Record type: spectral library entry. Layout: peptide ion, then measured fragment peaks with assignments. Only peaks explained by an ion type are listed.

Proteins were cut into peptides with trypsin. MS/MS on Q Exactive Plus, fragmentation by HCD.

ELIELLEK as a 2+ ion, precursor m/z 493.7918
102.055	14 "a1"
129.102	28 "y1-H2O"
130.086	20 "y1-NH3"
147.112	39 "y1"
199.180	15 "internal LI-CO"
215.138	100 "a2"
225.122	15 "b2-H2O"
227.174	11 "internal LI"
243.133	70 "b2"
258.144	31 "y2-H2O"
276.154	30 "y2"
338.206	22 "b3-H2O"
356.216	31 "b3"
389.238	35 "y3"
467.247	10 "b4-H2O"
485.259	9 "b4"
502.321	50 "y4"
613.353	23 "y5-H2O"
631.364	77 "y5"
744.447	50 "y6"
857.528	3 "y7"
Match probability: 0.99